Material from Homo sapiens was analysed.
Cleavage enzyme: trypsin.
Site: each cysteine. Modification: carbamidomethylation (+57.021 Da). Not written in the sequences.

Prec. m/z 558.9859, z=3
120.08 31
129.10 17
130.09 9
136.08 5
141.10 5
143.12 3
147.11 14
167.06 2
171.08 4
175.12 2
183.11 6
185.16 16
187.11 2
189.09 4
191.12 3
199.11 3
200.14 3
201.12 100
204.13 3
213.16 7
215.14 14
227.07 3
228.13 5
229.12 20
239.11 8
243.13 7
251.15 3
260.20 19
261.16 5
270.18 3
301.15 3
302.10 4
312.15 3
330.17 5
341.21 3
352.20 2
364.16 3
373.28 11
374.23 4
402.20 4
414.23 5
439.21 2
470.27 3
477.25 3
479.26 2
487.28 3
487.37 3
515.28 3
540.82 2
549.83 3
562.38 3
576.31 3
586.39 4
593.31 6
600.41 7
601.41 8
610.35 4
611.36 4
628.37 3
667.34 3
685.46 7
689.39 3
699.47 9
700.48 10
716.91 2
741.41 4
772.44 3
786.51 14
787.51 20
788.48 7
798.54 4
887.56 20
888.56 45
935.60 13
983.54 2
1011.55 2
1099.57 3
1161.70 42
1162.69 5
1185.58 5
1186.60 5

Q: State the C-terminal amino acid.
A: Lysine, i.e. K.

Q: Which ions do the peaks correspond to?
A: 147.11 y1 +K, 204.13 y2 +G, 261.16 y3 +G, 374.23 y4 +L, 586.39 y6 +LV, 685.46 y7 +V, 798.54 y8 +L, 935.60 y9 +H, 1161.70 y11 +PQ(+0.98), 716.91 y14^2 +DGV, 243.13 b2 +IE, 439.21 b8^2, 129.10 y1-18, 130.09 y1-17, 187.11 y2-17, 593.31 b11-17^2, 215.14 a2, 330.17 a3, 228.13 int(LGG), 270.18 int(VLG), 302.10 int(EDG), 364.16 int(PQ(+0.98)H), 477.25 int(PQ(+0.98)HL), 479.26 int(Q(+0.98)HLV), 576.31 int(PQ(+0.98)HLV), 689.39 int(PQ(+0.98)HLVL)

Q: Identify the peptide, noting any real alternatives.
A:
- IEDGVPQ(+0.98)HLVLVLGGK (0.95)

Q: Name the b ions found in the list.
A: b2 and b8.

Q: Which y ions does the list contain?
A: y1, y2, y3, y4, y6, y7, y8, y9, y11 and y14.